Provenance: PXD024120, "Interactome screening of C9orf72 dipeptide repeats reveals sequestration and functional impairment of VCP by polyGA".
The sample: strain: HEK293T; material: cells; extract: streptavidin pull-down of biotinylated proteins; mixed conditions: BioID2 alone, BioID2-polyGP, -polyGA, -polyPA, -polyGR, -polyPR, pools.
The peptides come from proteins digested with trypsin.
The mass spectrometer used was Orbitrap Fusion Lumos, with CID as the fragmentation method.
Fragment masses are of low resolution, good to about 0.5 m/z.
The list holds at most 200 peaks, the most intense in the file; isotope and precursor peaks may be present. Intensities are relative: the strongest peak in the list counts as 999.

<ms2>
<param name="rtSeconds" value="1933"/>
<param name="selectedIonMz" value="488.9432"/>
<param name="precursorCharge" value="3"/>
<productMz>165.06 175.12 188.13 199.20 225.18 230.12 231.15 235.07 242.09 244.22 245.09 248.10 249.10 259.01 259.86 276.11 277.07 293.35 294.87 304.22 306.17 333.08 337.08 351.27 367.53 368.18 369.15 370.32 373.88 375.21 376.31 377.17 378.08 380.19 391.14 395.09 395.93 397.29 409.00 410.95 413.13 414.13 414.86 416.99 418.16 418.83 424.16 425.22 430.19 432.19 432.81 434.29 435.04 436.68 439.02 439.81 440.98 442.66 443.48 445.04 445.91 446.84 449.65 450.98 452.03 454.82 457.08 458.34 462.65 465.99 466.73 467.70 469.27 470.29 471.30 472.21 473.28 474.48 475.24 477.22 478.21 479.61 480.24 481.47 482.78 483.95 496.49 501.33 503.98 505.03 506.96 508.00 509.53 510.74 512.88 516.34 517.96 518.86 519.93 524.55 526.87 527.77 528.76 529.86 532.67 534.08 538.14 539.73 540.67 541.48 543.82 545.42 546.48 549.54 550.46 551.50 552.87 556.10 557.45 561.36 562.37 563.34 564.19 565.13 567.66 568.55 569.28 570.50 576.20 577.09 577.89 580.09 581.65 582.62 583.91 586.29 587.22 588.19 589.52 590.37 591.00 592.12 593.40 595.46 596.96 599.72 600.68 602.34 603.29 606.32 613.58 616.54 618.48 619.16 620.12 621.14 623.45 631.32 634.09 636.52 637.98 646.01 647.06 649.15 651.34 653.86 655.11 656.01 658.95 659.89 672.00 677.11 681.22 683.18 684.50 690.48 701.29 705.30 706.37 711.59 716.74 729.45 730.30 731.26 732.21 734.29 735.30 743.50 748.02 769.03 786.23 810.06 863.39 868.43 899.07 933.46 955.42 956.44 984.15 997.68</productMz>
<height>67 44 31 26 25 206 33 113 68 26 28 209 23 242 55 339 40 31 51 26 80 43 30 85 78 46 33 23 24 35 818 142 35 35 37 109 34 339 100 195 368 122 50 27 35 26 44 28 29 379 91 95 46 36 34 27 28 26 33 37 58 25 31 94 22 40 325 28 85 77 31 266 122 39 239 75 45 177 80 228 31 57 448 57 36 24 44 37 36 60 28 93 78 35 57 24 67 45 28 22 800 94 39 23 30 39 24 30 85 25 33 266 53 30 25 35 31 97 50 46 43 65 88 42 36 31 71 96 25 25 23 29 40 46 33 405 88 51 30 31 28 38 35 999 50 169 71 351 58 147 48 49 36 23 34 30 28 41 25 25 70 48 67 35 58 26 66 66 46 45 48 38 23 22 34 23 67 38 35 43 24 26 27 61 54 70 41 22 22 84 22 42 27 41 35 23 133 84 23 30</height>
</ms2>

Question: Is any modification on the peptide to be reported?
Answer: Yes. On the peptide: a TMT 6/10/11-plex tag on K10.

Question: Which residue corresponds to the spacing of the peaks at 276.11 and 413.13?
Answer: Between the peaks lies a gap of 137.02, matching histidine (H), for which the residue mass is 137.06.

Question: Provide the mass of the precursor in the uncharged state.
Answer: A neutral mass of 1463.808 Da follows from (m/z − 1.00728) × 3.

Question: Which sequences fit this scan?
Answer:
1. FQHPSHELLK[+229.1629], 0.99

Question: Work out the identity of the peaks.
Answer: [(248.10, "a2"), (259.01, "b2-NH3"), (276.11, "b2"), (376.31, "y1"), (377.17, "y1 isotope"), (395.09, "b3-H2O"), (395.93, "b3-H2O isotope"), (397.29, "y8^3"), (413.13, "b3"), (414.13, "b3 isotope"), (432.19, "b7^2"), (471.30, "y2-H2O"), (472.21, "y2-H2O isotope"), (526.87, "y7^2"), (545.42, "b9^2"), (595.46, "y8^2"), (602.34, "y3"), (603.29, "y3 isotope"), (734.29, "b6"), (735.30, "b6 isotope"), (955.42, "y6"), (956.44, "y6 isotope")]

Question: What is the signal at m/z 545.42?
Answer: The peak at m/z 545.42 is the ion b9^2, which here means the first 9 residues (FQHPSHELL), charge 2+.